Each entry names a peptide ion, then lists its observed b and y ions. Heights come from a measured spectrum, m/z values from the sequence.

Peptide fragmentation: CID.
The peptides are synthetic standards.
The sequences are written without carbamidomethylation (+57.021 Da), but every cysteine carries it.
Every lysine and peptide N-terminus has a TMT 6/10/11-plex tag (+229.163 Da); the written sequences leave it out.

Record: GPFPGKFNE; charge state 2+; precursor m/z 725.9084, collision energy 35
287.192 (15) b1,
384.244 (2) b2,
460.756 (15) y6++,
521.826 (38) b6++,
531.313 (48) b3,
534.290 (1) y7++,
582.816 (7) y8++,
595.360 (30) b7++,
652.382 (100) b8++,
685.387 (5) b5,
766.430 (7) y4,
823.451 (9) y5,
920.504 (92) y6,
1042.645 (2) b6,
1067.572 (7) y7,
1164.625 (29) y8

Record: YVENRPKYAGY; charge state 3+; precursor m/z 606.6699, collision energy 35
182.081 (1) y1,
239.103 (2) y2,
310.140 (2) y3,
393.234 (15) b1,
446.248 (23) b5++,
464.260 (9) y6++,
473.203 (4) y4,
492.302 (22) b2,
494.774 (6) b6++,
542.311 (6) y7++,
599.333 (98) y8++,
621.345 (63) b3,
663.854 (6) y9++,
673.403 (2) b7++,
713.388 (17) y10++,
735.387 (6) b4,
754.935 (2) b8++,
818.964 (2) b10++,
830.461 (100) y5,
891.489 (1) b5,
927.514 (23) y6

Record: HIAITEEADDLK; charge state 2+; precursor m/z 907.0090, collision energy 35
367.229 (44) b1,
376.276 (27) y1,
447.766 (2) b6++,
480.313 (43) b2,
489.360 (100) y2,
551.350 (63) b3,
604.387 (64) y3,
605.319 (14) b9++,
664.434 (47) b4,
719.414 (15) y4,
765.482 (15) b5,
790.451 (27) y5,
894.525 (13) b6,
919.493 (17) y6,
1023.567 (26) b7,
1048.536 (16) y7,
1094.604 (12) b8,
1149.584 (60) y8,
1209.631 (46) b9,
1262.668 (34) y9,
1324.658 (74) b10,
1333.705 (68) y10,
1437.742 (15) b11,
1446.789 (33) y11

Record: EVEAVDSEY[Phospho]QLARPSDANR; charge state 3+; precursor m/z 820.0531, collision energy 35
289.162 (1) y2,
359.213 (10) b1,
360.199 (44) y3,
408.210 (9) y7++,
443.728 (8) y8++,
458.281 (8) b2,
475.226 (3) y4,
500.270 (3) y9++,
562.258 (2) y5,
564.299 (4) y10++,
587.324 (17) b3,
658.361 (15) b4,
659.311 (53) y6,
685.814 (15) y11++,
750.336 (2) y12++,
757.429 (18) b5,
793.852 (100) y13++,
851.365 (11) y14++,
872.456 (50) b6,
886.449 (5) y8,
900.899 (70) y15++,
936.418 (10) y16++,
959.488 (4) b7,
992.467 (9) b15++,
1000.939 (18) y17++,
1050.473 (96) y18++,
1085.499 (6) b17++,
1088.531 (11) b8,
1142.520 (4) b18++,
1331.561 (2) b9,
1459.619 (2) b10,
1572.703 (1) b11,
1643.740 (3) b12

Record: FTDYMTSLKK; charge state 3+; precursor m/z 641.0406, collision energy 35
367.270 (6) y2++,
376.276 (26) y1,
377.239 (15) b1,
423.812 (9) y3++,
467.328 (8) y4++,
478.286 (5) b2,
517.852 (12) y5++,
583.373 (6) y6++,
593.313 (50) b3,
664.904 (100) y7++,
722.418 (16) y8++,
733.534 (9) y2,
756.377 (7) b4,
773.423 (59) b9++,
846.618 (42) y3,
887.417 (7) b5,
933.650 (5) y4,
988.465 (3) b6,
1034.697 (3) y5,
1075.497 (3) b7,
1545.839 (1) b9

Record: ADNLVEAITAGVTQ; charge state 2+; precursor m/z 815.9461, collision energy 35
248.124 (15) y2,
301.207 (51) b1,
404.214 (20) y4,
416.234 (37) b2,
475.251 (7) y5,
530.277 (2) b3,
576.299 (46) y6,
643.361 (100) b4,
689.383 (7) y7,
760.420 (7) y8,
871.472 (15) b6,
889.463 (5) y9,
942.509 (24) b7,
1055.593 (85) b8,
1156.641 (17) b9,
1227.678 (37) b10,
1284.700 (5) b11,
1330.685 (20) y13,
1383.768 (37) b12,
1484.816 (2) b13

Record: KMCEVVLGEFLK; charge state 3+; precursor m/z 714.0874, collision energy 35
359.738 (2) b2++,
376.276 (19) y1,
439.753 (2) b3++,
489.360 (20) y2,
504.275 (35) b4++,
553.809 (60) b5++,
587.428 (1) b1,
603.343 (100) b6++,
636.428 (23) y3,
659.885 (71) b7++,
688.396 (26) b8++,
752.917 (48) b9++,
765.471 (12) y4,
822.492 (53) y5,
826.451 (29) b10++,
882.993 (15) b11++,
935.576 (24) y6,
1007.542 (2) b4,
1034.645 (7) y7,
1106.610 (3) b5,
1133.713 (3) y8,
1205.679 (4) b6

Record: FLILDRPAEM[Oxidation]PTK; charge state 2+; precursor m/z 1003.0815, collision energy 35
376.276 (13) y1,
377.239 (12) b1,
477.323 (2) y2,
490.323 (15) b2,
574.376 (26) y3,
587.826 (48) y8++,
603.407 (21) b3,
642.879 (3) b9++,
645.340 (1) y9++,
716.491 (10) b4,
721.412 (16) y4,
758.424 (1) y11++,
814.966 (2) y12++,
815.447 (5) b12++,
831.518 (100) b5,
850.454 (1) y5,
921.491 (3) y6,
987.619 (19) b6,
1018.544 (8) y7,
1155.709 (5) b8,
1174.645 (36) y8,
1284.751 (46) b9,
1289.672 (4) y9,
1402.756 (7) y10,
1431.787 (8) b10,
1515.840 (3) y11,
1628.924 (2) y12,
1629.887 (4) b12

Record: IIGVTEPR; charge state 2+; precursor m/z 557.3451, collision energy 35
175.119 (11) y1,
272.172 (83) y2,
301.169 (2) y5++,
343.254 (15) b1,
401.214 (4) y3,
456.338 (7) b2,
502.262 (1) y4,
513.360 (7) b3,
612.428 (11) b4,
658.352 (8) y6,
713.476 (10) b5,
771.436 (15) y7,
842.518 (100) b6,
939.571 (5) b7

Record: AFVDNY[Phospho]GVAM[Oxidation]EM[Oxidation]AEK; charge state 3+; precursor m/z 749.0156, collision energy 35
288.681 (4) y3++,
301.207 (11) b1,
362.199 (4) y4++,
376.276 (100) y1,
426.720 (14) y5++,
448.276 (5) b2,
500.238 (68) y6++,
505.318 (70) y2,
535.757 (58) y7++,
547.344 (8) b3,
576.355 (78) y3,
585.291 (13) y8++,
613.802 (24) y9++,
662.371 (22) b4,
723.391 (74) y4,
735.316 (32) y10++,
776.414 (13) b5,
792.338 (12) y11++,
849.851 (10) y12++,
852.433 (42) y5,
899.385 (3) y13++,
972.920 (3) y14++,
999.469 (19) y6,
1019.444 (29) b6,
1070.506 (20) y7,
1076.465 (26) b7,
1169.574 (4) y8,
1175.534 (82) b8,
1226.596 (4) y9,
1246.571 (54) b9,
1393.606 (16) b10,
1522.649 (3) b11

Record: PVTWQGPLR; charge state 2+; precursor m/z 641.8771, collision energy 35
288.203 (2) y2,
327.223 (3) b1,
378.711 (2) y6++,
385.256 (10) y3,
426.291 (71) b2,
429.235 (3) y7++,
442.277 (33) y4,
527.339 (52) b3,
570.336 (25) y5,
713.418 (35) b4,
756.415 (49) y6,
841.477 (100) b5,
857.463 (84) y7,
898.498 (65) b6,
956.531 (25) y8,
995.551 (2) b7,
1108.635 (49) b8

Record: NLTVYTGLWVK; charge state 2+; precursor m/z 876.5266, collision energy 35
344.213 (45) b1,
376.276 (84) y1,
416.268 (1) y5++,
457.297 (44) b2,
475.344 (50) y2,
548.324 (2) y7++,
558.345 (76) b3,
648.382 (3) y9++,
657.413 (66) b4,
661.423 (76) y3,
704.924 (2) y10++,
774.508 (19) y4,
820.477 (60) b5,
831.529 (66) y5,
921.524 (39) b6,
932.577 (63) y6,
978.546 (28) b7,
1091.630 (53) b8,
1095.640 (100) y7,
1194.708 (47) y8,
1277.709 (31) b9,
1295.756 (50) y9,
1376.778 (31) b10,
1408.840 (14) y10

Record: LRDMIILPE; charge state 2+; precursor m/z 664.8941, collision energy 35
245.113 (40) y2,
358.197 (8) y3,
373.215 (2) b4++,
429.757 (7) b5++,
471.281 (2) y4,
486.299 (37) b6++,
499.355 (2) b2,
542.841 (100) b7++,
591.367 (14) b8++,
614.382 (14) b3,
715.406 (2) y6,
745.423 (1) b4,
858.507 (8) b5,
971.591 (27) b6,
1084.675 (78) b7

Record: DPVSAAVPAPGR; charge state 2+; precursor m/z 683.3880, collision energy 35
329.193 (5) y3,
345.197 (61) b1,
400.230 (1) y4,
442.250 (2) b2,
497.283 (32) y5,
541.318 (7) b3,
596.352 (7) y6,
628.350 (5) b4,
667.389 (8) y7,
699.387 (7) b5,
738.426 (7) y8,
770.425 (21) b6,
825.458 (11) y9,
869.493 (38) b7,
924.526 (2) y10,
966.546 (1) b8,
1021.579 (100) y11,
1037.583 (10) b9,
1191.657 (2) b11